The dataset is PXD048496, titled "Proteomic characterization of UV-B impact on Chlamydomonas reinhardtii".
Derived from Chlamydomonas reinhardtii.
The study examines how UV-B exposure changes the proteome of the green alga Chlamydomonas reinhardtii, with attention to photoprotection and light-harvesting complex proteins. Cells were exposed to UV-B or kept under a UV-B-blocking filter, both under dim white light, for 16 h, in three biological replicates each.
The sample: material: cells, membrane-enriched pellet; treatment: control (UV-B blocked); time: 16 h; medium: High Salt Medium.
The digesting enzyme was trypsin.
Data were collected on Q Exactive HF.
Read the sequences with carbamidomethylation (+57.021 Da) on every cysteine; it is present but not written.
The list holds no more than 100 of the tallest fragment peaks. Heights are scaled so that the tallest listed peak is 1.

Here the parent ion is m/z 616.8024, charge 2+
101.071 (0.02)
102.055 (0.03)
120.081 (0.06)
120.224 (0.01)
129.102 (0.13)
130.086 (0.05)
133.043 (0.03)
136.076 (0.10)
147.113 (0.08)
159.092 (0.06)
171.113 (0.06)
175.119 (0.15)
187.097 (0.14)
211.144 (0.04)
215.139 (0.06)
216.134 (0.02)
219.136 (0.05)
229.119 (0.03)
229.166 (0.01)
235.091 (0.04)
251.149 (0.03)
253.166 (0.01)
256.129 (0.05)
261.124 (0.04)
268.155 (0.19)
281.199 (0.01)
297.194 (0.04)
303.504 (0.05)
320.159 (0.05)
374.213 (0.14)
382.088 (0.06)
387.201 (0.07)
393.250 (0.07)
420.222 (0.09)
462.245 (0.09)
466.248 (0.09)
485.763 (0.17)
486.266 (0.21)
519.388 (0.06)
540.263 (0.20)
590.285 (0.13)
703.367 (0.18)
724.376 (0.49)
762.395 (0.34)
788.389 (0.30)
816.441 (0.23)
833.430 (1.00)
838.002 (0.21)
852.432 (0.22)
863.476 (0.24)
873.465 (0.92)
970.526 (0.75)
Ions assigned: 101.071 (immonium Q), 102.055 (immonium E), 129.102 (y1-H2O), 130.086 (y1-NH3), 147.113 (y1), 235.091 (a2), 485.763 (y9^2), 486.266 (y9^2+i), 590.285 (y5), 703.367 (y6), 816.441 (y7), 873.465 (y8), 970.526 (y9)
Best hit: MMPGLLEGQEK [near certain]
Modifications: none
Calculated monoisotopic mass: 1231.5941 Da
Error: -3.1 ppm
Intensity explained: 37%
Source protein: tyrosine--tRNA ligase (CHLRE_03g145727v5, A0A2K3DVA7)
Neutral mass: 1231.590 Da